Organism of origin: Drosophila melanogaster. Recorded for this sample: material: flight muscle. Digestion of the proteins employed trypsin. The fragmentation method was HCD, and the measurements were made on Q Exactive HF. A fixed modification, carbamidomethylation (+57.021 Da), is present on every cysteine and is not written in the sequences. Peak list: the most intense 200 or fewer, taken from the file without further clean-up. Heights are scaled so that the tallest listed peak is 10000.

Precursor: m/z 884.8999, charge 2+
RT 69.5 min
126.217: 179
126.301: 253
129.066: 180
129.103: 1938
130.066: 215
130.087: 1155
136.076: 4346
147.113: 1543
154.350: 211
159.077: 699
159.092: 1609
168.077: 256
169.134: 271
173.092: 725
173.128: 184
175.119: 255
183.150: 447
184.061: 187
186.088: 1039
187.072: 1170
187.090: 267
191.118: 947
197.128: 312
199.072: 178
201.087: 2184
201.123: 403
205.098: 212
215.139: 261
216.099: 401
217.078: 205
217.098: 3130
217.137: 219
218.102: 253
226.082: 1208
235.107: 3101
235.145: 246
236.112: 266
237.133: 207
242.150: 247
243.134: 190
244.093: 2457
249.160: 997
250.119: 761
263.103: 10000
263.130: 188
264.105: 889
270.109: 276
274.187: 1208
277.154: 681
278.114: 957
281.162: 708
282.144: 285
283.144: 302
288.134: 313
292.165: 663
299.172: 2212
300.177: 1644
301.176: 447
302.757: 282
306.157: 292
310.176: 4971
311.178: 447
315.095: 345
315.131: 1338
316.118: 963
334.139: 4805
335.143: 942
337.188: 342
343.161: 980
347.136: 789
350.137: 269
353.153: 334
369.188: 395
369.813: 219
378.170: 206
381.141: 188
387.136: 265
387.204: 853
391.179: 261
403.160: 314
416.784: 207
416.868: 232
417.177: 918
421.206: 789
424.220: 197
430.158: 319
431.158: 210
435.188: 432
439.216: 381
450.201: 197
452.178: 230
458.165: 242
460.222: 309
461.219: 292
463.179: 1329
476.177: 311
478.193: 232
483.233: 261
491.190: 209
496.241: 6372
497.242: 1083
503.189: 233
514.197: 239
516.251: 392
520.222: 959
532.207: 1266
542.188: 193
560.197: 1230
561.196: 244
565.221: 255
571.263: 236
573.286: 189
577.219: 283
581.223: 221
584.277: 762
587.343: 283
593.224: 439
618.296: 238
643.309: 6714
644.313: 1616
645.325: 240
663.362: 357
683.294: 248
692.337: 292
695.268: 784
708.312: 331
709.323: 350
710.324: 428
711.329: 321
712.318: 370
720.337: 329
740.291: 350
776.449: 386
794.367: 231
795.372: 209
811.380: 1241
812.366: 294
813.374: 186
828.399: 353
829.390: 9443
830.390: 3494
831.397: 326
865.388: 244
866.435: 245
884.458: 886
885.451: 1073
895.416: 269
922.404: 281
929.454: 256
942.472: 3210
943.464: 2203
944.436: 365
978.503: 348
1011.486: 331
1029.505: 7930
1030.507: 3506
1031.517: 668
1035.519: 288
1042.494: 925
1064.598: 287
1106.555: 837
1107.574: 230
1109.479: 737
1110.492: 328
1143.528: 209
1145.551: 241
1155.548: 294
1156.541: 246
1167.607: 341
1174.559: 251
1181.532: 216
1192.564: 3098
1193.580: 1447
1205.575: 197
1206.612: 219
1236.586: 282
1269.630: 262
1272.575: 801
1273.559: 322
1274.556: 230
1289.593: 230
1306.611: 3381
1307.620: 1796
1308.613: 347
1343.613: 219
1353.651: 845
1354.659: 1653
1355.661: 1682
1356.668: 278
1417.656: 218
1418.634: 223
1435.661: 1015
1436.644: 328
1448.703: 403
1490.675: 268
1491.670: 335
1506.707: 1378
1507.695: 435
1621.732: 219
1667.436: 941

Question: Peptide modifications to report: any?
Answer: No modifications to list.

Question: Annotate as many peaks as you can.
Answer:
263.10  b2
829.39  y6
1029.51  y8
643.31  y5
496.24  y4
310.18  y2
334.14  b3
136.08  Imm-Y
1030.51  y8 13C
830.39  y6 13C
1306.61  y10
942.47  y7
235.11  a2
1192.56  y9
244.09  int. EN
201.09  int. AE
129.10  y1-H2O
1307.62  y10 13C
644.31  y5 13C
159.09  Imm-W
147.11  y1
1506.71  y12
315.13  int. AEN
463.18  b4
811.38  y6-H2O
560.20  b5-NH3
226.08  int. EN-H2O
187.07  int. DA
130.09  y1-NH3
497.24  y4 13C
1435.66  y11
520.22  int. WFGE
278.11  int. NY
335.14  b3 13C
264.11  b2 13C
387.20  int. SIW
421.21  y3-H2O
250.12  int. NY-CO
173.09  int. AE-CO
159.08  int. DA-CO
1031.52  y8 13C2
292.17  y2-H2O
311.18  y2 13C
435.19  a4
201.12  int. SI
216.10  int. EN-CO
439.22  y3
740.29  b6
709.32  y11-H2O^2
1308.61  y10 13C2
1011.49  y8-H2O
831.40  y6 13C2
1273.56  b10
430.16  int. DAEN
812.37  y6-NH3
577.22  b5
922.40  b8-H2O
350.14  int. GEY
236.11  a2 13C
391.18  int. WFG
1174.56  y9-H2O
561.20  b5-NH3 13C
478.19  int. AENY
1289.59  y10-NH3
1274.56  b10 13C
1418.63  y11-NH3
1621.73  y13
1417.66  y11-H2O
205.10  int. FG
813.37  y6-NH3 13C
173.13  int. SI-CO

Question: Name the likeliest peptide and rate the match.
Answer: FDAENYSIWFGEYK
Chance of being right: 0.99